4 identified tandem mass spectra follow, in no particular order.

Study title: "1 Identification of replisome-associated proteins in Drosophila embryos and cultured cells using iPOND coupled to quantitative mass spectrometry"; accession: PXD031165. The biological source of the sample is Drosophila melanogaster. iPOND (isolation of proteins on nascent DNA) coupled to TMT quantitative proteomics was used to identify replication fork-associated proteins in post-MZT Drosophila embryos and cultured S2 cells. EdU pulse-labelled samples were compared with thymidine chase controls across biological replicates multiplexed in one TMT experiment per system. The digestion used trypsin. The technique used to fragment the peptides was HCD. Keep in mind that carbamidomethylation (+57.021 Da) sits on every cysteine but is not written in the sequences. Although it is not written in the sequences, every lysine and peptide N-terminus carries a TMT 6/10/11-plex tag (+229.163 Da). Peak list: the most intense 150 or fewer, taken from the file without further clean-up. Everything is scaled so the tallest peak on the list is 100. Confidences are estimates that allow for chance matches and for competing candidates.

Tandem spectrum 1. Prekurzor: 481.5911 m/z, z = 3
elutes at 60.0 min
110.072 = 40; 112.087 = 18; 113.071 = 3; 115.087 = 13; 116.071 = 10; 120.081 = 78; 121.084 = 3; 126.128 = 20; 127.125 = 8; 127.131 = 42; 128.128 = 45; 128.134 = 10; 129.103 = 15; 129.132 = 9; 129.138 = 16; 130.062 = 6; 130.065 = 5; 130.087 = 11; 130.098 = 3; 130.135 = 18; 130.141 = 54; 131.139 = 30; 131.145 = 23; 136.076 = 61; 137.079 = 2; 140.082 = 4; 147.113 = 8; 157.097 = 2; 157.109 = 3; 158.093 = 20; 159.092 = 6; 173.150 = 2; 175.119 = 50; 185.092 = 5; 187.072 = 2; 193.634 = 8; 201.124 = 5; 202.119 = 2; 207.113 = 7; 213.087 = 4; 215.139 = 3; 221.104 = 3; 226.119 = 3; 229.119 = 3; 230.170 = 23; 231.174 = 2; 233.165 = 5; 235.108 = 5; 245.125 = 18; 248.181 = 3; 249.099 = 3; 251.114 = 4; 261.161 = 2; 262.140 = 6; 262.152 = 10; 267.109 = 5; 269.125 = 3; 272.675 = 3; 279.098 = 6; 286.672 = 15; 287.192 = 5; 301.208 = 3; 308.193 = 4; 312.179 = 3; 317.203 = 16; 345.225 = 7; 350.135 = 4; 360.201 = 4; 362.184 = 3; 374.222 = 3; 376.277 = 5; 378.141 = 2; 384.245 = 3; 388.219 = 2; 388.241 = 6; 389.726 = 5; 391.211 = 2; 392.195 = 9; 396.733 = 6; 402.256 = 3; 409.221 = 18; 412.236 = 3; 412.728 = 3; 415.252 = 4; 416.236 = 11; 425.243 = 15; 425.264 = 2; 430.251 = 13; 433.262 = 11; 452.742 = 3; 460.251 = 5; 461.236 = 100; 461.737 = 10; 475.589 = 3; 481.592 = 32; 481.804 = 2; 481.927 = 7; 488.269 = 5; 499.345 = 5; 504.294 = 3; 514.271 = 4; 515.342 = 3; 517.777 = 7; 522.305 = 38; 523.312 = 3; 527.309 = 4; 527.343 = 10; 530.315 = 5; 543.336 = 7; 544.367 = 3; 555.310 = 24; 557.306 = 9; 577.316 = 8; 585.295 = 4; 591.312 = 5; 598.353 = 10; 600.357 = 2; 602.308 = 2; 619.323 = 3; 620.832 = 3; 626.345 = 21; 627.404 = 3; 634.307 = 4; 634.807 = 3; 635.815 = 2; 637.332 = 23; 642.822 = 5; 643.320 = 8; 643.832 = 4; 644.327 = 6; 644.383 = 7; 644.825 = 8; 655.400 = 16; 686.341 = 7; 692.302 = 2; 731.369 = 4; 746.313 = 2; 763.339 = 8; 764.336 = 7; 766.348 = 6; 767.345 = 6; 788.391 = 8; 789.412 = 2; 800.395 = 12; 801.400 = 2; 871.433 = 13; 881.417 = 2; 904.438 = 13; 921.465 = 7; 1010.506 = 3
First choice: GERAYDIFSR
ID confidence: 0.99
Also possible: n/a
Matched intensity: 66% | Backbone bonds with an ion: 9 of 9 | Residues the ladder does not order: none
Fragment assignments: b6(2+) 461.236 | immonium F 120.081 | immonium Y 136.076 | tag reporter 130.141 | y1 175.119 | tag reporter 128.128 | tag reporter 127.131 | y4 522.305 | prec(3+) 481.592 | tag reporter 131.139 | b3-17 555.310 | y5 637.332 | intact tag 230.170 | tag reporter 131.145 | b4-17 626.345 | tag reporter 126.128 | y1-17 158.093 | y2-17 245.125 | tag reporter 130.135 | immonium R-17 112.087 | y3 409.221 | tag reporter 129.138 | b3(2+) 286.672 | b6-17 904.438 | y7 871.433 | y6 800.395 | b2 416.236 | y2 262.152 | b6(2+) 13C 461.737 | tag reporter 128.134 | tag reporter 129.132 | y3-17 392.195 | tag reporter 127.125 | prec(3+) 13C 481.927 | b7(2+) 517.777 | b6 921.465 | int. AY-28 207.113 | a2 388.241 | int. YD 279.098 | int. AY 235.108 | int. DI-28 201.124 | b1 287.192 | int. IF-28 233.165 | b8(2+) 591.312 | y8(2+) 514.271 | int. AYD 350.135 | y1-18 157.109 | prec-18(3+) 475.589 | int. DI 229.119 | y4-18 504.294 | immonium F 13C 121.084 | y4 13C 523.312 | y8-17 1010.506 | y5-18 619.323 | y3-18 391.211 | b5-17 789.412 | int. IF 261.161 | intact tag 13C 231.174 | y6 13C 801.400 | immonium Y 13C 137.079

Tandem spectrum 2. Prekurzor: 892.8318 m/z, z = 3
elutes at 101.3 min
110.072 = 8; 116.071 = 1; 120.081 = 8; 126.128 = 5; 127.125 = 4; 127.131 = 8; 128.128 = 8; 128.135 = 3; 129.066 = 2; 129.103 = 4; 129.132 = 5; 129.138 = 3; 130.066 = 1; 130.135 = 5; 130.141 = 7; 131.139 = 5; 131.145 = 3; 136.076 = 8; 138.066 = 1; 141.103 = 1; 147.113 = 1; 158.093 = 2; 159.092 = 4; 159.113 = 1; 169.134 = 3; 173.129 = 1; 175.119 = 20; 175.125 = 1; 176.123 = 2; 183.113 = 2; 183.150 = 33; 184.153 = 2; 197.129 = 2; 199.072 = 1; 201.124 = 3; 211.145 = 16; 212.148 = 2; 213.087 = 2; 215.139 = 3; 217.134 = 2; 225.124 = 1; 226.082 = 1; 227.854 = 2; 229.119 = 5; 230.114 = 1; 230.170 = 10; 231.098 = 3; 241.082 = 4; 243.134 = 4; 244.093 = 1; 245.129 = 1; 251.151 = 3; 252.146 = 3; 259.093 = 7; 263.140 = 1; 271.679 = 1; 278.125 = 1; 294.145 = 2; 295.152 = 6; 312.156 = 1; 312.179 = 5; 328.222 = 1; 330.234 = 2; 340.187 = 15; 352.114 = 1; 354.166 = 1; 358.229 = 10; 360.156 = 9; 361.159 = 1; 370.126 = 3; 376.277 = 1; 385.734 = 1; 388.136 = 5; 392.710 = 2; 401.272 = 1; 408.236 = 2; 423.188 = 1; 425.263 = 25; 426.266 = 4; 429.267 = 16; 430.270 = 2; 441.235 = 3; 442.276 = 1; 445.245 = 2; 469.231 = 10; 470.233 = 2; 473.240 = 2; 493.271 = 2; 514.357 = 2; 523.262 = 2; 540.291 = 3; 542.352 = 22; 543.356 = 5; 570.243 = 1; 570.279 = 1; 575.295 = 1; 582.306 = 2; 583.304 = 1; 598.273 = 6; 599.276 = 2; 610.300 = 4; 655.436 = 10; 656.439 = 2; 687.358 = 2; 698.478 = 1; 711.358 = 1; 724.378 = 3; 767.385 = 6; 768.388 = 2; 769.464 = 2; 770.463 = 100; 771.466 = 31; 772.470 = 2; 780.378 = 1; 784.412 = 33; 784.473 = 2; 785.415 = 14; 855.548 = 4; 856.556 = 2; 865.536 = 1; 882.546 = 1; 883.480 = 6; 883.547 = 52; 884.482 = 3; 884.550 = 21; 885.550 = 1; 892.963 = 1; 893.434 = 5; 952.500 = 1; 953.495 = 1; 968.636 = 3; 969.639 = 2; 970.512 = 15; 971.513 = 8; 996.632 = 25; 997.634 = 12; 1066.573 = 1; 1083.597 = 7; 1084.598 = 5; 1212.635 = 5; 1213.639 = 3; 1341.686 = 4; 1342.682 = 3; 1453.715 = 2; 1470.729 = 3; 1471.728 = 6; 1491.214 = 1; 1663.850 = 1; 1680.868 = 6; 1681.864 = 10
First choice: QALLDLIPIEEELSVPFDLHR
ID confidence: 0.99
Also possible: n/a
Matched intensity: 89% | Backbone bonds with an ion: 19 of 20 | Residues the ladder does not order: P8-I9
Fragment assignments: b5 770.463 | b6 883.547 | int. IP-28 183.150 | y6 784.412 | b5 13C 771.466 | y3 425.263 | b7 996.632 | b3 542.352 | b6 13C 884.550 | y1 175.119 | b2 429.267 | int. IP 211.145 | int. PIE 340.187 | y8 970.512 | y6 13C 785.415 | b7 13C 997.634 | y14 13C 1681.864 | b1 358.229 | intact tag 230.170 | int. PIEE 469.231 | b4 655.436 | int. PFD 360.156 | tag reporter 127.131 | tag reporter 128.128 | immonium F 120.081 | immonium H 110.072 | y8 13C 971.513 | tag reporter 130.141 | y9 1083.597 | int. EE 259.093 | y6-17 767.385 | y14 1680.868 | int. PIEEE 598.273 | y7 883.480 | y2-17 295.152 | tag reporter 129.132 | tag reporter 126.128 | tag reporter 131.139 | int. LD 229.119 | b3 13C 543.356 | y2 312.179 | y9 13C 1084.598 | int. EEE 388.136 | tag reporter 130.135 | y10 1212.635 | a6 855.548 | int. EE-18 241.082 | y3 13C 426.266 | y11 1341.686 | int. IE 243.134 | int. PFDLH 610.300 | tag reporter 127.125 | tag reporter 131.145 | y10 13C 1213.639 | tag reporter 129.138 | tag reporter 128.135 | y12 1470.729 | a7 968.636 | int. LS 201.124 | y11 13C 1342.682 | int. LH 251.151 | int. EE-28 231.098 | int. IE-28 215.139 | int. VP-28 169.134 | y4 540.291 | y7 13C 884.482 | int. EEE-18 370.126 | y1-17 158.093 | int. VP 197.129 | int. IP-28 13C 184.153 | y3-17 408.236 | a3 514.357 | b5 13C2 772.470 | b2 13C 430.270 | y6-17 13C 768.388 | a7 13C 969.639 | int. PF-28 217.134 | int. PIEEE 13C 599.276 | int. PFDL 473.240 | y5 687.358 | a1 330.234 | y4-17 523.262 | int. IP 13C 212.148 | b4 13C 656.439 | y6(2+) 392.710 | a6 13C 856.556 | int. LS-18 183.113 | int. PIEE 13C 470.233 | y1 13C 176.123 | int. PFD 13C 361.159 | a2 401.272 | int. LS-28 173.129 | int. PIEEEL 711.358 | y14-17 1663.850 | b6 13C2 885.550 | y9-17 1066.573 | b6-18 865.536 | int. PF 245.129 | y8-18 13C 953.495 | y8-18 952.500 | int. IE-18 225.124

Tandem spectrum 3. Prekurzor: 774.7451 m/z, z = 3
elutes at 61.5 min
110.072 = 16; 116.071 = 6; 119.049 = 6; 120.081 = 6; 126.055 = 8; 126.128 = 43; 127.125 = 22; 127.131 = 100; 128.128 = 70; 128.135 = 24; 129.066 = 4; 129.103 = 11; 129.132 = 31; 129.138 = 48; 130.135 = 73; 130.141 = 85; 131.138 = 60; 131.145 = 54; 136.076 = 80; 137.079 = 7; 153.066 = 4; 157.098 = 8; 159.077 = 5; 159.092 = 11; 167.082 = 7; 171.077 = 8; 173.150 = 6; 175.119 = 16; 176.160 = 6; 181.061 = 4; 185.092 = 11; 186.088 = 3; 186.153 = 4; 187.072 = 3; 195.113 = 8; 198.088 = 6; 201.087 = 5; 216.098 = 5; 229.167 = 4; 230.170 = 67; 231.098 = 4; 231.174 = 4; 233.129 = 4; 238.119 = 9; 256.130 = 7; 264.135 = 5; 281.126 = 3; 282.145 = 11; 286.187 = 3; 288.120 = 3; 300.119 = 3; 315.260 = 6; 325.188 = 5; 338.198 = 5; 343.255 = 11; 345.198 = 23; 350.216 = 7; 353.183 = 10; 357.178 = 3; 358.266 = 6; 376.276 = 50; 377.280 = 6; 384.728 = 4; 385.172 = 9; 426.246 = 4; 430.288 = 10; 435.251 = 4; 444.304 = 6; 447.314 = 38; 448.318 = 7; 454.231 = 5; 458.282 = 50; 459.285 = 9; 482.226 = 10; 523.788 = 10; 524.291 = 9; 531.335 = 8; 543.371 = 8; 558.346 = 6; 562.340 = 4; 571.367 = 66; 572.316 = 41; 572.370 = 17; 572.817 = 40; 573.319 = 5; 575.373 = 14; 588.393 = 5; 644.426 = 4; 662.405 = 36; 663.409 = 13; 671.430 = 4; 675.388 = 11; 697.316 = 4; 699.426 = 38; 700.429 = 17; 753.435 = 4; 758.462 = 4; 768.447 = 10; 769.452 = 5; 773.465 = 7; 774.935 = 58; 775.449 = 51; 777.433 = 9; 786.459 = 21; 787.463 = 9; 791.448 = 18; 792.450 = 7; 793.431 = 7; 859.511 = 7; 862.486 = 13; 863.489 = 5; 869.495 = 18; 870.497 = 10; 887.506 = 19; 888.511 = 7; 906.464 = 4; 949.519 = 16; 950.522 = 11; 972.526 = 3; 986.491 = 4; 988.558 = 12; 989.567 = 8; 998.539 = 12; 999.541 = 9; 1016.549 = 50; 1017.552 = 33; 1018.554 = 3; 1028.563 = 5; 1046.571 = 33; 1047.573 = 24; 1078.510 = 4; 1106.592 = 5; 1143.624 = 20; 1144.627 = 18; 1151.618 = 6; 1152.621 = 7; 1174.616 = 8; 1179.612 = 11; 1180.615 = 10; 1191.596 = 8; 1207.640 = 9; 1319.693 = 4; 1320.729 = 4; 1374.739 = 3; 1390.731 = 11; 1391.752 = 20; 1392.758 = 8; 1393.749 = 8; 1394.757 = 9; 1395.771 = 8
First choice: DLIQSTEYPPSAESQAK
ID confidence: 0.99
Also possible: n/a
Matched intensity: 79% | Backbone bonds with an ion: 16 of 16 | Residues the ladder does not order: none
Fragment assignments: tag reporter 127.131 | tag reporter 130.141 | immonium Y 136.076 | tag reporter 130.135 | tag reporter 128.128 | intact tag 230.170 | b3 571.367 | tag reporter 131.138 | tag reporter 131.145 | b2 458.282 | y1 376.276 | b7 1016.549 | tag reporter 129.138 | tag reporter 126.128 | y9(2+) 572.316 | y9(2+) 13C 572.817 | b4 699.426 | y2 447.314 | y4 662.405 | y8 1046.571 | b7 13C 1017.552 | tag reporter 129.132 | y8 13C 1047.573 | tag reporter 128.135 | b1 345.198 | tag reporter 127.125 | b5 786.459 | y9 1143.624 | b6 887.506 | y9 13C 1144.627 | b6-18 869.495 | y5 791.448 | b4 13C 700.429 | b3 13C 572.370 | y7 949.519 | y3 575.373 | y6 862.486 | y4 13C 663.409 | b7-18 998.539 | a7 988.558 | int. PPS 282.145 | int. PS 185.092 | y7 13C 950.522 | b8 1179.612 | b5-18 768.447 | a2 430.288 | y8(2+) 523.788 | int. PPSAE 482.226 | b8 13C 1180.615 | b6-18 13C 870.497 | int. PPSA 353.183 | b2 13C 459.285 | int. PSAE 385.172 | b7-18 13C 999.541 | b5 13C 787.463 | y8(2+) 13C 524.291 | int. PSA-18 238.119 | int. PS-28 157.098 | int. PP 195.113 | a7 13C 989.567 | a3 543.371 | int. PSA 256.130 | b6 13C 888.511 | int. PS-18 167.082 | immonium Y 13C 137.079 | y2 13C 448.318 | y5 13C 792.450 | a8 13C 1152.621 | a6 859.511 | y1-18 358.266 | a8 1151.618 | y1 13C 377.280 | y3-17 558.346 | int. QS-18 198.088 | int. AE 201.087 | int. SA 159.077 | y6 13C 863.489 | int. QS 216.098 | b5-18 13C 769.452 | y9(2+) 13C2 573.319 | int. PPS-18 264.135 | y8-18 1028.563 | a5 758.462 | a4 671.430 | int. TE 231.098 | intact tag 13C 231.174 | int. SAE 288.120 | b7 13C2 1018.554

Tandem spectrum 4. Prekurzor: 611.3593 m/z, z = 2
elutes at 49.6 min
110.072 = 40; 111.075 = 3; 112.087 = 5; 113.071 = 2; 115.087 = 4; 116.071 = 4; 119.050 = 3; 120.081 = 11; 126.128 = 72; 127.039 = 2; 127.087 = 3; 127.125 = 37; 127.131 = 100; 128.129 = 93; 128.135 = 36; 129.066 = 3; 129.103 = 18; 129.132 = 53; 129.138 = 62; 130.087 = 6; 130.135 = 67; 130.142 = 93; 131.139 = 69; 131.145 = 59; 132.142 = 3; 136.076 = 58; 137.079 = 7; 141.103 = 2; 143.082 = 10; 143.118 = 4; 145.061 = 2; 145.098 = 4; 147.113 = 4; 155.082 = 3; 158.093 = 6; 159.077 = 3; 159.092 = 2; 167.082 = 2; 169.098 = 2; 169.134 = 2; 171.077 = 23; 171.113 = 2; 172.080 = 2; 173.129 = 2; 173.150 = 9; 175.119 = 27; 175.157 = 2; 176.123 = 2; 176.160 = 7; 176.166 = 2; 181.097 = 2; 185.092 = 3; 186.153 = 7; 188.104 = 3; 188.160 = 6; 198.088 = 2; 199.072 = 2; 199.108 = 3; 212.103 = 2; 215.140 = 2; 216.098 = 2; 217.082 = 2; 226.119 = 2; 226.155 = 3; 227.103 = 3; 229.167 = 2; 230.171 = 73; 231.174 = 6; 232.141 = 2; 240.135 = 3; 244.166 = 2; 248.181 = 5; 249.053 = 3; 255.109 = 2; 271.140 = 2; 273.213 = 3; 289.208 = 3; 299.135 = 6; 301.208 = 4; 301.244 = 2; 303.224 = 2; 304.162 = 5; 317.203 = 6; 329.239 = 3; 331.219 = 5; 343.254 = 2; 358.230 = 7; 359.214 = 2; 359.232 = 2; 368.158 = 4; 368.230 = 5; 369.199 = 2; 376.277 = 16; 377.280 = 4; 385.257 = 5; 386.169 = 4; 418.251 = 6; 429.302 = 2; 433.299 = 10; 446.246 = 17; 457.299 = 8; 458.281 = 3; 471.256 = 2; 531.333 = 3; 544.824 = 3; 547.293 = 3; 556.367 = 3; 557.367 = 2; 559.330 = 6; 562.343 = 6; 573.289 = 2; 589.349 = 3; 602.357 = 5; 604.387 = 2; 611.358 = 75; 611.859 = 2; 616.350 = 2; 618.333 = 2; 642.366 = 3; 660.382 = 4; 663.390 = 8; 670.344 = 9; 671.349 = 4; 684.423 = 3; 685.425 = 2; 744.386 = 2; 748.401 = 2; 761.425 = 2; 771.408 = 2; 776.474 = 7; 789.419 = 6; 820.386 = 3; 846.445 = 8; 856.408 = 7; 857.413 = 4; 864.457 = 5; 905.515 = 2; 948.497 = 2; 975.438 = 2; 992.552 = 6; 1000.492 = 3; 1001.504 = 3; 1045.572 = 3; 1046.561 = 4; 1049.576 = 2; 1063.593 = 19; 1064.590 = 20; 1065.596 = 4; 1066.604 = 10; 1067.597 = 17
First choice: SELTEGK
ID confidence: 0.99
Also possible: n/a
Matched intensity: 63% | Backbone bonds with an ion: 6 of 6 | Residues the ladder does not order: none
Fragment assignments: tag reporter 127.131 | tag reporter 130.142 | tag reporter 128.129 | prec(2+) 611.358 | intact tag 230.171 | tag reporter 126.128 | tag reporter 131.139 | tag reporter 130.135 | tag reporter 129.138 | tag reporter 131.145 | tag reporter 129.132 | tag reporter 127.125 | tag reporter 128.135 | b2 446.246 | y1 376.277 | y2 433.299 | b6 846.445 | y4 663.390 | y5 776.474 | b5 789.419 | b3 559.330 | b1 317.203 | y3 562.343 | intact tag 13C 231.174 | a2 418.251 | prec-18(2+) 602.357 | b4 660.382 | y1 13C 377.280 | tag reporter 13C 132.142 | a3 531.333 | a1 289.208 | b4-18 642.366 | prec(2+) 13C 611.859 | b5-18 771.408 | y6 905.515 | a5 761.425